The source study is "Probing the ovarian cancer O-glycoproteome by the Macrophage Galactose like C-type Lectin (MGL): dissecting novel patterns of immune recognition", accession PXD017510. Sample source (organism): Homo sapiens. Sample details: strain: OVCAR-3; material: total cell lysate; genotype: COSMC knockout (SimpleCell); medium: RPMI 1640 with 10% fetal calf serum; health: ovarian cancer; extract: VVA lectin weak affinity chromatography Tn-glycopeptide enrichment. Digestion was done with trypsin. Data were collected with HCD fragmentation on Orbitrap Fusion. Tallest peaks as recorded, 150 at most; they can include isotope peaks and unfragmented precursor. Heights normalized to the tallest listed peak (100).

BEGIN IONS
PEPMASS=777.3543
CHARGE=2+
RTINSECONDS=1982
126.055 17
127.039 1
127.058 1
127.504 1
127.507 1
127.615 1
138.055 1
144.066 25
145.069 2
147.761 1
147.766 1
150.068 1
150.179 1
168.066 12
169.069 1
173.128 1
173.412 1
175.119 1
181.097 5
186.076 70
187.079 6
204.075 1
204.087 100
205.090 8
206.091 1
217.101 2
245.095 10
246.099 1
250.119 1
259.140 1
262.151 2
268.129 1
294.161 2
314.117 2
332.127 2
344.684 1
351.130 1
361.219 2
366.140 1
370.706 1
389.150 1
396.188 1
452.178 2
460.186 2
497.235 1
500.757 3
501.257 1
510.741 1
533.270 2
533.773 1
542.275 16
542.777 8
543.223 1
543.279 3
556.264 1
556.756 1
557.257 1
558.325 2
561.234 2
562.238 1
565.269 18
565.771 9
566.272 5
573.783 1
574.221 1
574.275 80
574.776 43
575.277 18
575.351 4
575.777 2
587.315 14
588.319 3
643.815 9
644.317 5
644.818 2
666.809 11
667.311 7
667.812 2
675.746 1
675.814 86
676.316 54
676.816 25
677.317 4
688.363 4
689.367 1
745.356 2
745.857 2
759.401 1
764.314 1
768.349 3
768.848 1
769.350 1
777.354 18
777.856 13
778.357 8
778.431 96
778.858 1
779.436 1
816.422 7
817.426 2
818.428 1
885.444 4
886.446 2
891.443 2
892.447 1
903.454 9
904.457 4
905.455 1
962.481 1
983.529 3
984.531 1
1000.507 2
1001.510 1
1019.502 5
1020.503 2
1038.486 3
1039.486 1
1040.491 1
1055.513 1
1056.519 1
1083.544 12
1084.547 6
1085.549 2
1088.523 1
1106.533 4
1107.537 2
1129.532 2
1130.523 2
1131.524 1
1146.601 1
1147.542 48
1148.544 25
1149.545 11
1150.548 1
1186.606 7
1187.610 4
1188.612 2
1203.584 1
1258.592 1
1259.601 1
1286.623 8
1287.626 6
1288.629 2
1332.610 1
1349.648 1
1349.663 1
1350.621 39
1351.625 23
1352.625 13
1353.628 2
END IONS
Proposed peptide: M(+15.99)PS(+203.08)GAT(+203.08)PEVSR
Chance of being right: 35%
Not ruled out: something unlisted (confidence 65%)
Neutral mass: 1552.694 Da
Fragment matches: 175.119 (y(1)) | 181.097 (b(2)-CH4SO) | 217.101 (a(2)) | 245.095 (b(2)) | 246.099 (b(2) 13C) | 262.151 (y(2)) | 294.161 (y(5)²⁺) | 361.219 (y(3)) | 574.221 (b(4)-H2O) | 587.315 (y(5)) | 588.319 (y(5) 13C) | 745.356 (parent-CH4SO²⁺) | 745.857 (parent-CH4SO²⁺ 13C) | 768.349 (parent-H2O²⁺) | 768.848 (parent-H2O²⁺ 13C) | 769.350 (parent-H2O²⁺ 13C2) | 777.354 (parent²⁺) | 777.856 (parent²⁺ 13C) | 778.357 (parent²⁺ 13C2) | 778.858 (parent²⁺ 13C3) | 891.443 (y(6)) | 892.447 (y(6) 13C) | 962.481 (y(7)) | 1019.502 (y(8)) | 1020.503 (y(8) 13C)